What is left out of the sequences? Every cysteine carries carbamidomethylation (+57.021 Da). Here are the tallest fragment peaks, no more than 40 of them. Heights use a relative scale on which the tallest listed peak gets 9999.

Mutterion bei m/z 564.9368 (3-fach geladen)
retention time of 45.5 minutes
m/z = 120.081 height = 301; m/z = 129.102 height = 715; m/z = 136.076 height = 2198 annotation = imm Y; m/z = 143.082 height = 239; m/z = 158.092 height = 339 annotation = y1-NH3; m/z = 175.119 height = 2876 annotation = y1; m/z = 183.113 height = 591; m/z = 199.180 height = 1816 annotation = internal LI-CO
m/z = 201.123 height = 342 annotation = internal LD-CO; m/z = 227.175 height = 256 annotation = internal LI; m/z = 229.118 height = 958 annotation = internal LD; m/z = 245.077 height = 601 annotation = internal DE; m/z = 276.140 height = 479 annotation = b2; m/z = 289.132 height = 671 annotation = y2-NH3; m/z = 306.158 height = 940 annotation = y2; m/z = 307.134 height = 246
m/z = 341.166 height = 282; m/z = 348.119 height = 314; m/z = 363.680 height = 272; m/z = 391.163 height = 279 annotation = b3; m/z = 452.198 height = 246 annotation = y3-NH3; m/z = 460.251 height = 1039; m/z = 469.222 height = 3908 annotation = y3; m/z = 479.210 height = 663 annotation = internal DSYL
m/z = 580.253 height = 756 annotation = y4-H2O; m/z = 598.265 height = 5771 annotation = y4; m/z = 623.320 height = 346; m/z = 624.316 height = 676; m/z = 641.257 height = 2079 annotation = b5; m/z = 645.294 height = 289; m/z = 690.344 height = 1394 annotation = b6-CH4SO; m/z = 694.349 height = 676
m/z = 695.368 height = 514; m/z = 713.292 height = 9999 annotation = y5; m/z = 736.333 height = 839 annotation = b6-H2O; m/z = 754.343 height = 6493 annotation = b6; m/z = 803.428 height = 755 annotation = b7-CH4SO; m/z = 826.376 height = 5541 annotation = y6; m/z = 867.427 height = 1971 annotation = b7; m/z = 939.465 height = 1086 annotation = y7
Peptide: M[Oxidation]KDSYLILDEYMR
Estimated probability: 0.99
Calculated mass: 1691.7899 Da
Error: -0.8 ppm
Measured neutral mass: 1691.789 Da

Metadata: Sample organism: Homo sapiens. The enzyme used for digestion was trypsin. Fragmented by HCD.